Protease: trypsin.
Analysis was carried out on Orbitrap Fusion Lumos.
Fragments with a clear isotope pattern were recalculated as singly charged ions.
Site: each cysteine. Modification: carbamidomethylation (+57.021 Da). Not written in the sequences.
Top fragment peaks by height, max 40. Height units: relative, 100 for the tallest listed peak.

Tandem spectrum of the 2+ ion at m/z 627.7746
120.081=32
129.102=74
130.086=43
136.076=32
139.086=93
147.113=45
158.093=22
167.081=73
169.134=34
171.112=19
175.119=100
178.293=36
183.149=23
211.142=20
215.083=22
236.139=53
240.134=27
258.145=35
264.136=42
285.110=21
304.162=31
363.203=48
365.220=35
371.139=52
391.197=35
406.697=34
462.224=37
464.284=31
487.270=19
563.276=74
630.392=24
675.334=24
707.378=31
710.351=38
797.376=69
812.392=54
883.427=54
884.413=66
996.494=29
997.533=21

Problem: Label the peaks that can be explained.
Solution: immonium F (120.081); y1-NH3 (158.093); y1 (175.119); a2 (215.083); y2 (304.162); b3 (371.139); y3 (391.197); y4 (462.224); y5 (563.276); y6 (710.351); y7 (797.376); y8 (884.413)

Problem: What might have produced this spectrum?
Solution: (-17.03)-QMQSSFTASER 99%

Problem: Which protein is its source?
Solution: Kinectin (Ktn1, Q61595, Mus musculus), residues 1153 to 1163.

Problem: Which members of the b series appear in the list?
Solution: b3.